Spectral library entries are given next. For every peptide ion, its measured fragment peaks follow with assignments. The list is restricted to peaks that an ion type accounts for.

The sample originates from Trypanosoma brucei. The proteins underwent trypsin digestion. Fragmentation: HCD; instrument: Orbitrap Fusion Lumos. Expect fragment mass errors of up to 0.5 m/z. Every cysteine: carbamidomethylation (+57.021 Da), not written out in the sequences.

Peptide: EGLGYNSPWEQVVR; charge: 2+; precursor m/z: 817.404
(136.2,27) <immonium Y>
(169.2,11) <b2-H2O>
(175.2,28) <y1>
(187.2,26) <b2>
(272.3,13) <a3>
(274.2,17) <y2>
(282.2,23) <b3-H2O>
(300.3,14) <b3>
(329.3,15) <a4>
(339.3,20) <b4-H2O>
(357.3,9) <b4>
(373.4,12) <y3>
(457.4,18) <y7^2+>
(492.3,9) <a5>
(501.4,28) <y4>
(630.4,18) <y5>
(631.4,9) <y5 iso1>
(800.4,10) <b8-H2O>
(913.6,100) <y7>
(914.6,55) <y7 iso1>
(1000.6,52) <y8>
(1001.6,30) <y8 iso1>
(1097.7,17) <y9-NH3>
(1098.6,10) <y9-NH3 iso1>
(1114.7,61) <y9>
(1115.6,41) <y9 iso1>
(1277.7,20) <y10>
(1278.7,14) <y10 iso1>
(1334.8,31) <y11>
(1335.8,26) <y11 iso1>
Conf.: 99%

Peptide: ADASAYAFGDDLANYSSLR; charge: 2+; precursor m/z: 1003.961
(159.1,27) <a2>
(175.1,33) <y1>
(187.1,16) <b2>
(230.1,31) <a3>
(258.1,15) <b3>
(288.2,21) <y2>
(327.2,40) <b4-H2O>
(345.2,17) <b4>
(375.2,26) <y3>
(398.2,26) <b5-H2O>
(416.3,27) <b5>
(462.3,18) <y4>
(579.3,19) <b6>
(625.4,23) <y5>
(739.5,28) <y6>
(810.5,20) <y7>
(923.6,36) <y8>
(1038.6,32) <y9>
(1153.7,17) <y10>
(1210.6,89) <y11>
(1211.6,36) <y11 iso1>
(1357.8,100) <y12>
(1358.8,53) <y12 iso1>
(1428.7,81) <y13>
(1429.7,42) <y13 iso1>
(1591.8,46) <y14>
(1592.8,29) <y14 iso1>
Conf.: 99%

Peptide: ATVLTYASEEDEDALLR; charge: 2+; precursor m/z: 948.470
(155.1,7) <b2-H2O>
(173.1,16) <b2>
(175.2,23) <y1>
(254.2,82) <b3-H2O>
(272.2,17) <b3>
(288.2,11) <y2>
(357.3,9) <a4>
(385.3,15) <b4>
(401.3,15) <y3>
(468.3,14) <b5-H2O>
(472.4,46) <y4>
(473.4,14) <y4 iso1>
(486.4,9) <b5>
(587.5,16) <y5>
(631.4,10) <b6-H2O>
(702.4,6) <b7-H2O>
(716.5,31) <y6>
(717.5,11) <y6 iso1>
(831.5,23) <y7>
(832.5,9) <y7 iso1>
(960.5,32) <y8>
(961.5,13) <y8 iso1>
(1089.6,29) <y9>
(1090.6,17) <y9 iso1>
(1176.7,91) <y10>
(1177.6,57) <y10 iso1>
(1229.6,8) <y11-H2O>
(1247.7,100) <y11>
(1248.7,61) <y11 iso1>
(1410.8,79) <y12>
(1411.8,55) <y12 iso1>
(1493.7,6) <y13-H2O>
(1511.8,64) <y13>
(1512.8,56) <y13 iso1>
(1624.9,14) <y14>
(1625.9,14) <y14 iso1>
Conf.: 99%

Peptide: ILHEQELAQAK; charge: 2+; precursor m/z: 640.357
(129.2,21) <y1-H2O>
(147.2,17) <y1>
(199.2,13) <a2>
(218.2,20) <y2>
(328.3,5) <y3-H2O>
(329.3,9) <y3-NH3>
(346.3,11) <y3 or b3-H2O>
(364.3,21) <b3>
(365.3,5) <b3 iso1>
(417.3,10) <y4>
(493.3,6) <b4>
(527.5,100) <y9^2+>
(530.4,7) <y5>
(584.1,20) <y10^2+>
(659.4,8) <y6>
(750.5,11) <b6>
(751.5,4) <b6 iso1>
(770.5,9) <y7-NH3>
(787.5,15) <y7>
(788.5,7) <y7 iso1>
(863.6,9) <b7>
(898.6,4) <y8-H2O>
(916.6,34) <y8>
(934.6,8) <b8>
(935.6,5) <b8 iso1>
(1053.7,17) <y9>
(1054.6,8) <y9 iso1>
Conf.: 99%

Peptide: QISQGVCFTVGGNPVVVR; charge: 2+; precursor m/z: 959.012
(175.2,23) <y1>
(214.3,46) <a2>
(224.3,9) <b2-H2O>
(242.2,15) <b2>
(274.2,16) <y2>
(311.2,16) <b3-H2O>
(329.3,12) <b3>
(373.3,14) <y3>
(439.3,8) <b4-H2O>
(440.3,12) <b4-NH3>
(496.5,10) <b5-H2O>
(497.3,37) <b5-NH3>
(498.3,10) <b5-NH3 iso1>
(514.3,8) <b5>
(552.4,6) <y5-NH3>
(569.5,33) <y5>
(570.5,9) <y5 iso1>
(595.4,8) <b6-H2O>
(596.4,11) <b6-NH3>
(683.6,8) <y6>
(740.6,17) <y7>
(741.6,6) <y7 iso1>
(797.6,78) <y8>
(798.6,33) <y8 iso1>
(896.7,40) <y9>
(897.7,19) <y9 iso1>
(950.3,31) <p-H2O^2+>
(997.7,53) <y10>
(998.7,30) <y10 iso1>
(1144.8,45) <y11>
(1145.8,30) <y11 iso1>
(1304.8,100) <y12>
(1305.7,81) <y12 iso1>
(1403.8,18) <y13>
(1404.9,14) <y13 iso1>
(1460.9,50) <y14>
(1461.8,42) <y14 iso1>
(1588.9,12) <y15>
(1589.9,10) <y15 iso1>
(1675.9,30) <y16>
(1677.0,33) <y16 iso1>
Conf.: 99%

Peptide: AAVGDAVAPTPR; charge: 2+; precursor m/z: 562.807
(115.1,18) <a2>
(143.1,31) <b2>
(157.1,6) <y1-H2O>
(158.1,7) <y1-NH3>
(175.1,9) <y1>
(242.2,12) <b3>
(255.2,15) <y2-NH3>
(272.2,28) <y2>
(299.2,7) <b4>
(386.2,11) <a5>
(396.3,11) <b5-H2O>
(414.3,16) <b5>
(452.3,6) <y4-H2O>
(453.3,9) <y4-NH3>
(468.3,6) <b6-NH3>
(470.3,47) <y4>
(471.3,13) <y4 iso1>
(485.3,10) <b6>
(524.3,5) <y5-NH3>
(541.4,79) <y5>
(542.4,19) <y5 iso1>
(640.4,43) <y6>
(641.4,15) <y6 iso1>
(711.5,45) <y7>
(712.5,17) <y7 iso1>
(826.5,25) <y8>
(827.5,11) <y8 iso1>
(883.5,100) <y9>
(884.6,47) <y9 iso1>
(982.6,15) <y10>
(983.6,8) <y10 iso1>
Conf.: 99%